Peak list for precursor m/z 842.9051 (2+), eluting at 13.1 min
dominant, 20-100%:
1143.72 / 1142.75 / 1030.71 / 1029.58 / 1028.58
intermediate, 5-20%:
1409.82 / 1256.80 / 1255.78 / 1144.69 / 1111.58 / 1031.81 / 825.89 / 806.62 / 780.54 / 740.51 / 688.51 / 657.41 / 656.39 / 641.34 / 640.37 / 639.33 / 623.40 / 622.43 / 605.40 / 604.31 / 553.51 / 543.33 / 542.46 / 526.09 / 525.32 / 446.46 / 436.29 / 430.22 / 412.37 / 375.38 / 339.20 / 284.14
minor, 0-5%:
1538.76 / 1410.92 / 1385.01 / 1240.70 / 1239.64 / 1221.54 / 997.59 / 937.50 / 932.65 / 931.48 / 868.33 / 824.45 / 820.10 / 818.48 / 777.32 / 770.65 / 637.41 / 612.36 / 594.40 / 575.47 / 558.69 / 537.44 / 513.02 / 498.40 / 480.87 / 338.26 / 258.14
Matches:
  N[Deamidated]GEQLNPDQLEAVEK - likely, 70%
  NGEQ[Deamidated]LNPDQLEAVEK - unlikely, 25%
Positional isomers that this scan does not fully resolve.
Source protein: Caprin family member 2 (Caprin2, A0ABK0M449)
Precursor neutral mass: 1683.796 Da
Peak annotations for the first candidate:
m/z 284.14: b3-H2O
m/z 375.38: y3
m/z 412.37: b4-H2O
m/z 430.22: b4
m/z 446.46: y4
m/z 525.32: b5-H2O
m/z 543.33: b5
m/z 575.47: y5
m/z 639.33: b6-H2O
m/z 640.37: b6-NH3
m/z 657.41: b6
m/z 688.51: y6
m/z 931.48: y8
m/z 997.59: b9
m/z 1028.58: y9
m/z 1142.75: y10
m/z 1239.64: b11
m/z 1255.78: y11
m/z 1256.80: y11 iso1
m/z 1409.82: b13
m/z 1410.92: b13 iso1
m/z 1538.76: b14

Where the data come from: Sample organism: Rattus norvegicus. The study looks for proteins that associate with the RNA-binding protein RNG140 (caprin2), which is involved in translational regulation. CHO cells stably expressing GFP or RNG140-GFP were immunoprecipitated with anti-GFP, and the co-precipitated proteins were identified by mass spectrometry. Sample conditions: strain: CHO; material: cells; genotype: stable expression of RNG140-GFP; treatment: anti-GFP immunoprecipitation; extract: immunoprecipitate, in-gel trypsin digest. Proteolysis: trypsin. MS instrument: LTQ Orbitrap Elite. Low-resolution MS/MS; allow 0.5 m/z on fragment masses.